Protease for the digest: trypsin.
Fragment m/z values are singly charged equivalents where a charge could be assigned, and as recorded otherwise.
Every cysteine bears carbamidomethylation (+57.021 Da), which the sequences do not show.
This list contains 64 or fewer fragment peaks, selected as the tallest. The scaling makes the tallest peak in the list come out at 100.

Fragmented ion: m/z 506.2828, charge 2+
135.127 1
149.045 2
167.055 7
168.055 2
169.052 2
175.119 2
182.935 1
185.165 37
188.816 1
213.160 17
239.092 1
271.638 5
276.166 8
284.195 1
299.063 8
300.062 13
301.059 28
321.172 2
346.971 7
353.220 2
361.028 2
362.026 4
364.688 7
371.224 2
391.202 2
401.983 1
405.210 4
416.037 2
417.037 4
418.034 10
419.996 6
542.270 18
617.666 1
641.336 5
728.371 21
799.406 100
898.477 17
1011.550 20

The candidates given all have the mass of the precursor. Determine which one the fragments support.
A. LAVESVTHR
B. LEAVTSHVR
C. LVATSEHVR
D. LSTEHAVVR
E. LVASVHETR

E
Matched b and y fragment ions: 5 for A, 2 for B, 7 for C, 2 for D and 13 for E.

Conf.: confident, 99%
Ion assignments: y1 = 175.12; a2 = 185.17; b2 = 213.16; y4++ = 271.64; y2 = 276.17; b3 = 284.20; y5++ = 321.17; b4-H2O = 353.22; y6++ = 364.69; y7-H2O++ = 391.20; y3 = 405.21; y4 = 542.27; y5 = 641.34; y6 = 728.37; y7 = 799.41; y8 = 898.48